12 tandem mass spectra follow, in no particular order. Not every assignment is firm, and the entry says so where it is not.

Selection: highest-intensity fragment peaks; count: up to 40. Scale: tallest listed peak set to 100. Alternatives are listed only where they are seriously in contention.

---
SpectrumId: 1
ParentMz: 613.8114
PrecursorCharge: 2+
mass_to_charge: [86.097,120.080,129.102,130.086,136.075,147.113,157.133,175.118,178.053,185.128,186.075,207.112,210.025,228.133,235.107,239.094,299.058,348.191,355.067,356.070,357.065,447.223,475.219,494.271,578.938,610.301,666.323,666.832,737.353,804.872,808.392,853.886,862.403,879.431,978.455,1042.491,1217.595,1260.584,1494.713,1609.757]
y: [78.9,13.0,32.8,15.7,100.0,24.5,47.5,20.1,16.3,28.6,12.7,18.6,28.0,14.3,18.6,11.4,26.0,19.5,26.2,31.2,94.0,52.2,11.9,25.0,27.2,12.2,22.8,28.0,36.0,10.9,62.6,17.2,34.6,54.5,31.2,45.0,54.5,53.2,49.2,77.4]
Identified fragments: {"imm Y": 136.075, "imm L/I": 86.097, "y(7)": 808.392, "y(8)": 879.431, "a(2)": 157.133, "y(9)": 1042.491, "y(6)": 737.353, "y(8)-NH3": 862.403, "b(2)": 185.128, "y(4)": 494.271, "y(1)": 175.118, "b(3)": 348.191}
Likeliest peptide: AIYAAQN[Deamidated]GVYR
Certainty: 90%
Competing matches: AIYAAQ[Deamidated]NGVYR (5%)
The fragments leave the site open.
PTMs: deamidation on N7
Molecular formula: C55H83N15O17
Explained intensity: 40%
Backbone bonds with an ion: 6 of 10
Order not shown by the fragments: A1-I2, Q6-N7, G8-Y10

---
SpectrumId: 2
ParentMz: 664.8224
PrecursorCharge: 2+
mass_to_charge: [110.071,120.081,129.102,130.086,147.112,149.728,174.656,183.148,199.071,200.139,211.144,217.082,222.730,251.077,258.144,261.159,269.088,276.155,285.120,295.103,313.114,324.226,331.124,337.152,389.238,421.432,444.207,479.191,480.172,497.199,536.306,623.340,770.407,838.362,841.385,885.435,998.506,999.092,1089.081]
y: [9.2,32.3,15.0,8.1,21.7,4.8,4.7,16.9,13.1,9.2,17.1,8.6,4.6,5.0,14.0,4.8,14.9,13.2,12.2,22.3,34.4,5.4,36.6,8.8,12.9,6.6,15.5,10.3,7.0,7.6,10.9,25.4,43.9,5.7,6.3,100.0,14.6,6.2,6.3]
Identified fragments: {"y(7)": 885.435, "y(6)": 770.407, "b(3)": 331.124, "b(3)-H2O": 313.114, "imm F": 120.081, "y(5)": 623.340, "y(1)": 147.112, "b(4)": 444.207, "y(1)-H2O": 129.102, "y(8)": 998.506, "y(2)-H2O": 258.144, "y(2)": 276.155, "b(2)-H2O": 199.071, "y(3)": 389.238, "y(4)": 536.306, "b(2)": 217.082, "y(1)-NH3": 130.086, "DFSF internal": 497.199, "FL internal": 261.159}
Likeliest peptide: [Formyl]-TSNIDFSFLEK
Certainty: 85%
Competing matches: something unlisted (15%)
PTMs: formylation on the N-terminus
Molecular formula: C60H89N13O21
Explained intensity: 70%
Backbone bonds with an ion: 9 of 10
Order not shown by the fragments: T1-S2

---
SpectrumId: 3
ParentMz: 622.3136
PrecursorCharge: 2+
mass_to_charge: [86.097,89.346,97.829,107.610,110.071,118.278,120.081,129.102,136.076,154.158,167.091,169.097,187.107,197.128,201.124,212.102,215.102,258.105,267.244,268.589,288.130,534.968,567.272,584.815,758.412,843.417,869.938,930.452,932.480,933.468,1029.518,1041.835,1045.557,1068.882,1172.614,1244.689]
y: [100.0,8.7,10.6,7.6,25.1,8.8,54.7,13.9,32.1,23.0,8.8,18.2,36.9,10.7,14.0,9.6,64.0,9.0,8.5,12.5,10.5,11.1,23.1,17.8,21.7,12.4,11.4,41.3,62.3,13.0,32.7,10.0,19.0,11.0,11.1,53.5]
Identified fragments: {"imm L/I": 86.097, "b(2)": 215.102, "imm F": 120.081, "y(8)": 930.452, "a(2)": 187.107, "y(9)": 1029.518, "imm Y": 136.076, "y(5)": 567.272, "y(1)-H2O": 129.102, "y(7)": 843.417}
Likeliest peptide: VDVSYLFSAS[Formyl]K
Certainty: 20%
Competing matches: VDVSYLFS[Formyl]ASK (20%); something unlisted (60%)
The fragments leave the site open.

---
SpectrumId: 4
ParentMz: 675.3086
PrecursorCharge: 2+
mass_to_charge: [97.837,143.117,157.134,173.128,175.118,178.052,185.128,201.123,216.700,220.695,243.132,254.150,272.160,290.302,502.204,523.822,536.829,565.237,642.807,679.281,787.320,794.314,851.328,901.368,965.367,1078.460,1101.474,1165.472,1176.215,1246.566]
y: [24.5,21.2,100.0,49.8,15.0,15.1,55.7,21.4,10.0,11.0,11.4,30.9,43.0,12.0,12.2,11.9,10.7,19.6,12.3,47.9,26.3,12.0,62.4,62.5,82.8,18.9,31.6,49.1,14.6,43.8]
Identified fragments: {"a(2)": 157.134, "y(8)": 965.367, "y(8)-CH4SO": 901.368, "y(7)": 851.328, "b(2)": 185.128, "IS-CO internal": 173.128, "y(10)": 1165.472, "y(5)": 679.281, "b(3)": 272.160, "b(3)-H2O": 254.150, "IS internal": 201.123, "y(4)": 565.237, "y(9)": 1078.460, "y(1)": 175.118, "y(6)": 794.314}
Likeliest peptide: AISLNGDNM[Oxidation]NER
Certainty: 99%
PTMs: oxidation on M9
Molecular formula: C52H88N18O22S
Explained intensity: 71%
Backbone bonds with an ion: 8 of 11
Order not shown by the fragments: A1-I2, M9-E11

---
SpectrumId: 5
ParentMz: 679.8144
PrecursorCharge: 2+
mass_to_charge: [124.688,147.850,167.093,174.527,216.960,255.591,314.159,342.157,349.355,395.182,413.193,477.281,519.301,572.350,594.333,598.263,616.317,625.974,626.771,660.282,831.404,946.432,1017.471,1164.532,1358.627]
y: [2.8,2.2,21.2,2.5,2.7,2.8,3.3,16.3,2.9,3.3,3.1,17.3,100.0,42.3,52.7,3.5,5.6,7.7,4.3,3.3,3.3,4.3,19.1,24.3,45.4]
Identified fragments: {"y(10)": 1164.532, "a(1)": 167.093, "y(9)": 1017.471, "b(2)": 342.157, "y(8)": 946.432, "b(5)": 598.263, "a(2)": 314.159, "b(3)-H2O": 395.182, "b(3)": 413.193}
Likeliest peptide: H[Carbamidomethyl]FAANNQETNR
Certainty: 30%
Competing matches: [Carbamidomethyl]-HFAANNQETNR (10%); something unlisted (60%)
The fragments leave the site open.

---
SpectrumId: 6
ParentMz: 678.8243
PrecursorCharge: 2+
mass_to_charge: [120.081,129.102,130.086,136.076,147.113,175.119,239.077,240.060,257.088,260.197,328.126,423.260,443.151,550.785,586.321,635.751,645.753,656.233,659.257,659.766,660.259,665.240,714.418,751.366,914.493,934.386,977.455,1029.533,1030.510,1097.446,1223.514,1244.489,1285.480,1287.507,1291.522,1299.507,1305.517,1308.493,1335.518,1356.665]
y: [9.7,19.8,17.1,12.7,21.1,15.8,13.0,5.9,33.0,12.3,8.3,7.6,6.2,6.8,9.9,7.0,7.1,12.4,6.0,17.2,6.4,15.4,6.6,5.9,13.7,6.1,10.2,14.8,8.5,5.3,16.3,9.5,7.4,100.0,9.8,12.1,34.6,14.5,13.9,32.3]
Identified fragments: {"b(2)": 257.088, "y(1)": 147.113, "y(1)-H2O": 129.102, "y(1)-NH3": 130.086, "y(8)": 1029.533, "y(7)": 914.493, "b(2)-H2O": 239.077, "imm Y": 136.076, "y(2)": 260.197, "y(4)": 586.321, "b(3)": 328.126, "y(3)": 423.260, "y(9)^2": 550.785, "y(5)": 714.418, "b(4)": 443.151, "b(8)": 934.386, "b(2)-NH3": 240.060, "b(9)": 1097.446}
Likeliest peptide: [Formyl]-NNADAEKYYLK
Certainty: 85%
Competing matches: something unlisted (15%)
PTMs: formylation on the N-terminus
Molecular formula: C60H89N15O21
Explained intensity: 37%
Backbone bonds with an ion: 8 of 10
Order not shown by the fragments: N1-N2, A5-E6

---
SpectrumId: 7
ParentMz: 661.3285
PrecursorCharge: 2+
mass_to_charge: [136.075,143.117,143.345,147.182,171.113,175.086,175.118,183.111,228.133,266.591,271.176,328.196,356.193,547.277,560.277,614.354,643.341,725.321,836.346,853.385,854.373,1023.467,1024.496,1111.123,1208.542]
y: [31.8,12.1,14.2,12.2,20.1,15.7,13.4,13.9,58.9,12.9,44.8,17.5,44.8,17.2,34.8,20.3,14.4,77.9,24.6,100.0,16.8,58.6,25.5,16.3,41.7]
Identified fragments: {"y(6)": 853.385, "y(5)": 725.321, "b(3)": 228.133, "y(8)": 1023.467, "b(5)": 356.193, "y(11)": 1208.542, "imm Y": 136.075, "y(6)-NH3": 836.346, "b(2)": 171.113, "a(5)": 328.196, "y(1)": 175.118, "a(2)": 143.117}
Likeliest peptide: IGGAGLQYQD[Carbamidomethyl]SR
Certainty: 70%
Competing matches: something unlisted (30%)

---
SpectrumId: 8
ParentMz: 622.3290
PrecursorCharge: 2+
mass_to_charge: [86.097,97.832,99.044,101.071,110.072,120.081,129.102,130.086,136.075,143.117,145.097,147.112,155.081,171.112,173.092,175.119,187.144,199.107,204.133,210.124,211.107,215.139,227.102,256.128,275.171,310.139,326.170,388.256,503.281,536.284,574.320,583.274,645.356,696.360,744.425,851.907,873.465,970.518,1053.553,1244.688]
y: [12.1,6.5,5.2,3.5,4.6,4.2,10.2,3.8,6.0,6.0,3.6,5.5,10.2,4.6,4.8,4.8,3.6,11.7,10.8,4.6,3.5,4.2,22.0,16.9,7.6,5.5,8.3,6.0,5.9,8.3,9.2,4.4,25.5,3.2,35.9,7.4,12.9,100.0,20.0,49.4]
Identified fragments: nothing assigned
Likeliest peptide: none found

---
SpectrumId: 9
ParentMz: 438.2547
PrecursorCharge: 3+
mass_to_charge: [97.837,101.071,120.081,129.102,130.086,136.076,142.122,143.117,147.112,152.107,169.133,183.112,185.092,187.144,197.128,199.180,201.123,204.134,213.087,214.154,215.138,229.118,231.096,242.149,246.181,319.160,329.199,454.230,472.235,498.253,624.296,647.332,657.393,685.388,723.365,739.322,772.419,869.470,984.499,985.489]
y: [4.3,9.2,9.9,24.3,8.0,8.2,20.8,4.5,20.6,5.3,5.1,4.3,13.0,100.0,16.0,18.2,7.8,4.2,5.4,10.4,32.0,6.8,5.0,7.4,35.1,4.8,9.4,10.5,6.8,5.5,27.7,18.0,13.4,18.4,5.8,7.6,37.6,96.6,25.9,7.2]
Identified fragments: {"y(1)-H2O": 129.102, "y(1)": 147.112, "y(6)": 657.393, "b(4)-H2O": 454.230, "a(2)": 214.154, "y(6)^2": 329.199, "a(1)": 101.071, "y(1)-NH3": 130.086, "b(2)": 242.149, "b(4)": 472.235}
Likeliest peptide: [Carbamidomethyl]-AITEIAPTIAQK
Certainty: 35%
Competing matches: something unlisted (65%)

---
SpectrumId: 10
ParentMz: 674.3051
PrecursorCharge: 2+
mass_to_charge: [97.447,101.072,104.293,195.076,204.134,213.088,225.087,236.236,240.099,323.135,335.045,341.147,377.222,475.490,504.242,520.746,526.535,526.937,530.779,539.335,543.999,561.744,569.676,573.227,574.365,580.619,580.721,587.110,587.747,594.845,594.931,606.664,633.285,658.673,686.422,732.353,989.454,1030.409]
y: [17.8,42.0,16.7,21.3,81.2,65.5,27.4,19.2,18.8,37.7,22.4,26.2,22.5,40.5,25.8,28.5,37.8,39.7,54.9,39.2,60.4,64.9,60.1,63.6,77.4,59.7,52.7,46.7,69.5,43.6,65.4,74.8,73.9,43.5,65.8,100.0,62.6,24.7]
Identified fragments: {"y(6)": 732.353, "y(2)": 204.134, "y(5)": 633.285, "b(2)-H2O": 213.088, "y(8)": 989.454, "imm Q": 101.072, "b(3)-H2O": 341.147, "y(4)": 504.242}
Likeliest peptide: ETQEQVENE[Carbamidomethyl]GK
Certainty: 70%
Competing matches: something unlisted (30%)

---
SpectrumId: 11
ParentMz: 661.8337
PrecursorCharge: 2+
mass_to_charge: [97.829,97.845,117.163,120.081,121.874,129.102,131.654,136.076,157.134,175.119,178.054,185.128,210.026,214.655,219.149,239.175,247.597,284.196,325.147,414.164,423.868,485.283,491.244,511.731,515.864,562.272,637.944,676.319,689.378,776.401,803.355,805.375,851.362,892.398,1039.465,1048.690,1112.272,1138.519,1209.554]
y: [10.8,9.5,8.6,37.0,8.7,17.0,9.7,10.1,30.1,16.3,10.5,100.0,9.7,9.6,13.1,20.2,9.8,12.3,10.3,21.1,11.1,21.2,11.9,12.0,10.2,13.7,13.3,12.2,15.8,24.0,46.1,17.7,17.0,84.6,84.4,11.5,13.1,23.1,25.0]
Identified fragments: {"b(2)": 185.128, "y(8)": 892.398, "y(9)": 1039.465, "imm F": 120.081, "a(2)": 157.134, "y(1)-H2O": 129.102, "b(3)": 284.196, "y(6)": 676.319, "y(4)": 491.244}
Likeliest peptide: IAVFSENAD[Carbamidomethyl]TAK
Certainty: 70%
Competing matches: something unlisted (30%)

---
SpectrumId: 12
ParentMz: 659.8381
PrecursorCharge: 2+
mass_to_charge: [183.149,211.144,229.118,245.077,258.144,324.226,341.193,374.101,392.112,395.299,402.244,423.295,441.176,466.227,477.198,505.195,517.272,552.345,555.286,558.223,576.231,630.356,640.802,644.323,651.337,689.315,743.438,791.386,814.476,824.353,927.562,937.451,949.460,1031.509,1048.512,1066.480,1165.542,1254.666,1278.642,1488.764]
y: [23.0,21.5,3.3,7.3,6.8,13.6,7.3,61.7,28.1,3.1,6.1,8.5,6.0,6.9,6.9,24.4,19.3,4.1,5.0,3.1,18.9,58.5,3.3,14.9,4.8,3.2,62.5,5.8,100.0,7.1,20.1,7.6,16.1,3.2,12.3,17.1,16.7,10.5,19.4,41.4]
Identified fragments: {"y(7)": 814.476, "y(6)": 743.438, "b(3)-H2O": 374.101, "y(5)": 630.356, "b(3)": 392.112, "b(4)": 505.195, "y(8)": 927.562, "y(4)": 517.272, "b(5)": 576.231, "b(2)": 245.077, "a(4)": 477.198, "y(3)": 402.244, "LD internal": 229.118, "b(6)": 689.315, "b(5)-H2O": 558.223}
Likeliest peptide: S[Formyl]EM[Oxidation]IAILDNLR
Certainty: 50%
Competing matches: [Formyl]-SEM[Oxidation]IAILDNLR (35%); something unlisted (15%)
The fragments leave the site open.

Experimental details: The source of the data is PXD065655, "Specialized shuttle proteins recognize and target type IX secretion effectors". Species: Flavobacterium johnsoniae. Digestion of the proteins employed trypsin. Measured on Q Exactive Plus. Fragment peaks have been charge-reduced to 1+ wherever their charge could be determined.